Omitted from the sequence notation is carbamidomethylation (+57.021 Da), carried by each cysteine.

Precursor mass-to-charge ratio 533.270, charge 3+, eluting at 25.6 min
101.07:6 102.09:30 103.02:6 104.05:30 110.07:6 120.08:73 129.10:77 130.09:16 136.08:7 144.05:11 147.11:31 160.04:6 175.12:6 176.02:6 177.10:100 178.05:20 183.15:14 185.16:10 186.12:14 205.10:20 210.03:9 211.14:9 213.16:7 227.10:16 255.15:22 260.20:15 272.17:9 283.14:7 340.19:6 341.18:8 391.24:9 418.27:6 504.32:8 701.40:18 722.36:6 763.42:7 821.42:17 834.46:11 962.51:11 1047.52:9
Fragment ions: [(147.11, "y1"), (260.20, "y2"), (391.24, "y3"), (504.32, "y4"), (763.42, "y6"), (834.46, "y7"), (962.51, "y8"), (205.10, "b2"), (129.10, "y1-H2O"), (130.09, "y1-NH3"), (177.10, "a2"), (185.16, "VL-CO internal"), (186.12, "GK internal"), (213.16, "VL internal"), (101.07, "imm. Q"), (104.05, "imm. M"), (120.08, "imm. F")]
Likeliest peptide: GFMDGKQACVLMIK (very high, 99%)
Modifications: only the fixed ones; Elemental formula: C69H116N18O19S3; Bonds covered: 8 of 13; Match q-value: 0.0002; Observed mass: 1596.788 Da

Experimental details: Organism: Mus musculus. The sample: strain: C57BL/6; material: testis lysate; treatment: anti-TSSK2 immunoprecipitation; extract: co-immunoprecipitation on Protein G beads. The digest was prepared with trypsin. Instrument: Q Exactive HF (fragmentation by HCD).